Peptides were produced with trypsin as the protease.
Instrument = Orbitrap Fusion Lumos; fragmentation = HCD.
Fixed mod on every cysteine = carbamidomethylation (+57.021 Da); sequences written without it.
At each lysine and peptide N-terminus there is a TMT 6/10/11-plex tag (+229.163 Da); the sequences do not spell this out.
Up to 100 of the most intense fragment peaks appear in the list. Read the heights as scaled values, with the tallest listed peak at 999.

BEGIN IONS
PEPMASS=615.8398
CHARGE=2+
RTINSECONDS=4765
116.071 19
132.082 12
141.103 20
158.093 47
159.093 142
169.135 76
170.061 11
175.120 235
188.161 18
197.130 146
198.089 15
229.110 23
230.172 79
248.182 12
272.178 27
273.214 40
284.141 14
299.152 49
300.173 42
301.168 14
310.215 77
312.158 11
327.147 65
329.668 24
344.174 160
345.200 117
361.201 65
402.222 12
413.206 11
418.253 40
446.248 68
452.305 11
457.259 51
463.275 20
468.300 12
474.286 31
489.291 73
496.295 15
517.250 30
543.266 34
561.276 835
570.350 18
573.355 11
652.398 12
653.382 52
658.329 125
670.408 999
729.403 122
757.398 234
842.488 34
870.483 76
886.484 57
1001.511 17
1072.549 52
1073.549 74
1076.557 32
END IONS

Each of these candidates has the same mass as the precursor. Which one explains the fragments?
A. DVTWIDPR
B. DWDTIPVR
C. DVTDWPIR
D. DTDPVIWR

Option D.

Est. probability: 0.99
Fragment annotation: {"y1-NH3": 158.093, "imm W": 159.093, "int. PV-CO": 169.135, "y1": 175.120, "int. PV": 197.130, "whole tag": 230.172, "int. IW-CO": 272.178, "int. IW": 300.173, "int. PVI": 310.215, "int. DPV": 312.158, "y2-NH3": 344.174, "b1": 345.200, "y2": 361.201, "int. TDPV": 413.206, "a2": 418.253, "b2": 446.248, "y3-NH3": 457.259, "y3": 474.286, "int. PVIW": 496.295, "b3-H2O": 543.266, "b3": 561.276, "y4": 573.355, "y5-NH3": 653.382, "b4": 658.329, "y5": 670.408, "a5": 729.403, "b5": 757.398, "a6": 842.488, "b6": 870.483, "y7": 886.484}